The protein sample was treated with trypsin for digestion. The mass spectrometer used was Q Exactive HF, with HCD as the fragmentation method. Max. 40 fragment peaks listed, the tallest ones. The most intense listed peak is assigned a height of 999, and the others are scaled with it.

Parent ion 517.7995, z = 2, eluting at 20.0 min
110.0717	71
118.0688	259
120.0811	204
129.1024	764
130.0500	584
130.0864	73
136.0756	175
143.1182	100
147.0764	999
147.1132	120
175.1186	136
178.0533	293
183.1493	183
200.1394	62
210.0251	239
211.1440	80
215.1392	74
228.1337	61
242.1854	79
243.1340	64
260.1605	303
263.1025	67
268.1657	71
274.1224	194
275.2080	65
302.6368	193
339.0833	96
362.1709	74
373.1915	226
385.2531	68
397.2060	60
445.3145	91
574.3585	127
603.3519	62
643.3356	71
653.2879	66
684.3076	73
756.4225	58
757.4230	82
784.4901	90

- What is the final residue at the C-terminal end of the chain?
  The residue is glutamine (Q).

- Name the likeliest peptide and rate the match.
  LKDFVATLQ
Estimated confidence: confident, 98%

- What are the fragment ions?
  120.0811: Imm-F
130.0500: y1-NH3
147.0764: y1
242.1854: b2
243.1340: y2-NH3
260.1605: y2
362.1709: int. DFV
603.3519: b5
757.4230: b7-H2O

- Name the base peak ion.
  m/z 147.0764 represents y1, namely the last residue (Q), charge 1+.

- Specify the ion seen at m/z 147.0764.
  The ion y1 gives the peak at m/z 147.0764; it corresponds to the last residue (Q), charge 1+.